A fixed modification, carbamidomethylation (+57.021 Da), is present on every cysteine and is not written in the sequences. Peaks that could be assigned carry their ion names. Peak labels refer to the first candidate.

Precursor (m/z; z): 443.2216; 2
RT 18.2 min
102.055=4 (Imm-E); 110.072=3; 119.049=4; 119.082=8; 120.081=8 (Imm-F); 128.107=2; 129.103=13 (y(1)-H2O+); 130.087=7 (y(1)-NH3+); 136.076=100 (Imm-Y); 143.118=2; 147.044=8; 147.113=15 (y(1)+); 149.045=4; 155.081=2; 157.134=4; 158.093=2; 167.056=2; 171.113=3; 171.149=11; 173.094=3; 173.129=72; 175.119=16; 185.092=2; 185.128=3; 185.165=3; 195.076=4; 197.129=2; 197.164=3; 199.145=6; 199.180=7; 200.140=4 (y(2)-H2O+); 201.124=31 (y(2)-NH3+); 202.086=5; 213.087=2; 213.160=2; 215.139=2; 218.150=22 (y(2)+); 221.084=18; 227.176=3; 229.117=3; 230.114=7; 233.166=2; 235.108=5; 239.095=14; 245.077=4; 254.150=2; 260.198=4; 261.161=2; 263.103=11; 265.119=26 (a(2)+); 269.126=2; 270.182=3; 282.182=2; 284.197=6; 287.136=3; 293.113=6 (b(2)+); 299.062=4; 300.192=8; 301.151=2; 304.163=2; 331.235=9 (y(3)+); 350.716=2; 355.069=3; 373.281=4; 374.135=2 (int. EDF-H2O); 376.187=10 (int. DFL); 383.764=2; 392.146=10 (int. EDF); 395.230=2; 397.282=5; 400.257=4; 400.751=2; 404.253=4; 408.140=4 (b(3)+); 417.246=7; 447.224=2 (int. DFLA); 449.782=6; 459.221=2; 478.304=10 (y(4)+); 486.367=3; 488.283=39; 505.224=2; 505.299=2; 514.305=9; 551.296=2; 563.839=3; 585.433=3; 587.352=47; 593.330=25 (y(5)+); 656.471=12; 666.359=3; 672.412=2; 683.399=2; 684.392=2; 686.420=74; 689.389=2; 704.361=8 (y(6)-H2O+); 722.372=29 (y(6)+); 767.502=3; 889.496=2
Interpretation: YEDFLAK, probability 99%
Modifications: none | Monoisotopic mass: 884.4280 Da | Cleavages seen: 6 of 6 | Species: Vibrio cholerae | Measured neutral mass: 884.429 Da
Likely also present: TQAVILLK (2+), giving b(2)+ 230.11, y(2)+ 260.20, b(3)+ 301.15, y(3)+ 373.28, y(4)+ 486.37, y(5)+ 585.43, y(6)+ 656.47

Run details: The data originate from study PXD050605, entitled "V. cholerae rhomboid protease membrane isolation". Species: Vibrio cholerae O1 biovar El Tor str. N16961. Membrane fractions of Vibrio cholerae wild type, a glpG deletion mutant and an rssP insertion mutant were compared by label-free proteomics. The aim was to find proteins that need the rhomboid proteases GlpG or RssP for membrane localization. Sample conditions: strain: N16961; material: membrane fraction; fraction: gel band 10. Protein cleavage by trypsin. The instrument was Orbitrap Fusion Lumos.